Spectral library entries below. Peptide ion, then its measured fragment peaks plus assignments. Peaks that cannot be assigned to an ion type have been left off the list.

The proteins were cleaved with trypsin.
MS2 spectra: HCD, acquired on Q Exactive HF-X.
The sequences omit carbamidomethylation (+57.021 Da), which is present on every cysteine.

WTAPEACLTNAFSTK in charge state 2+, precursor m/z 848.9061
120.081	50 [imm. F];
129.102	50 [y1-H2O];
130.086	14 [y1-NH3];
141.102	22 [internal-AP-CO];
147.113	36 [y1];
159.091	41 [imm. W];
169.097	25 [internal-AP];
186.088	14 [internal-NA];
199.108	22 [internal-PE-CO];
227.102	38 [internal-PE];
260.139	13 [a2];
270.124	64 [b2-H2O];
288.136	13 [b2];
298.139	37 [internal-APE];
335.192	23 [y3];
341.157	50 [b3-H2O];
369.174	16 [internal-APEA];
482.253	11 [y4];
661.318	17 [y12-NH3++];
667.337	20 [y6];
669.822	80 [y12++];
705.333	35 [y13++];
768.386	23 [y7];
881.462	27 [y8];
1041.499	29 [y9];
1112.530	42 [y10];
1241.563	28 [y11];
1338.641	100 [y12];
1409.657	26 [y13];
1510.723	16 [y14]
Confidence: 99%

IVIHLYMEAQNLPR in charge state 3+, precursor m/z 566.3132
136.075	80 [imm. Y];
175.119	58 [y1];
185.165	75 [a2];
213.159	26 [b2];
255.144	30 [y2-NH3];
272.171	64 [y2];
364.234	22 [internal-IHL];
385.255	37 [y3];
463.303	39 [b4];
499.298	100 [y4];
548.388	14 [a5];
576.386	37 [b5];
610.327	36 [y5-NH3];
627.359	54 [y5];
681.366	15 [y6-NH3];
698.393	43 [y6];
827.435	20 [y7];
870.488	20 [b7];
999.523	27 [b8]
Confidence: 99%

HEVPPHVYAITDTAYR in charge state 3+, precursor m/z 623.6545
136.076	48 [imm. Y];
175.119	35 [y1];
267.108	17 [b2];
349.174	100 [b6++];
366.177	22 [b3];
398.710	35 [b7++];
463.231	12 [b4];
480.241	17 [b8++];
510.262	26 [y4];
515.756	17 [b9++];
532.284	10 [a5];
560.280	41 [b5];
625.293	10 [y5];
697.342	16 [b6];
726.338	26 [y6];
752.383	27 [y13++];
839.425	18 [y7];
910.461	30 [y8];
1073.523	65 [y9];
1172.579	23 [y10]
Confidence: 90%

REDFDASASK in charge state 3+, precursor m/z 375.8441
84.045	41 [imm. E-H2O];
84.081	71 [imm. K-NH3];
88.040	52 [imm. D];
102.055	19 [imm. E];
120.081	100 [imm. F];
129.102	80 [y1-H2O];
130.086	28 [y1-NH3];
147.113	48 [y1];
234.146	43 [y2];
286.151	12 [b2];
305.182	20 [y3];
392.212	31 [y4];
401.177	74 [b3];
463.254	11 [y5];
548.247	24 [b4];
663.271	35 [b5]
Confidence: 99%

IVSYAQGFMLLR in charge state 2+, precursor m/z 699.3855
104.053	4 [imm. M];
120.081	9 [imm. F];
136.076	16 [imm. Y];
175.119	17 [y1];
185.165	89 [a2];
187.108	4 [internal-VS];
213.160	45 [b2];
223.106	23 [internal-SY-CO];
251.101	17 [internal-SY];
282.181	10 [b3-H2O];
288.201	5 [y2];
300.191	17 [b3];
322.139	8 [internal-SYA];
401.283	5 [y3];
532.329	7 [y4];
736.415	35 [y6];
847.445	6 [y7-NH3];
864.472	33 [y7];
918.482	4 [y8-NH3];
935.512	50 [y8];
1098.568	20 [y9];
1185.607	100 [y10];
1284.663	6 [y11]
Confidence: 99%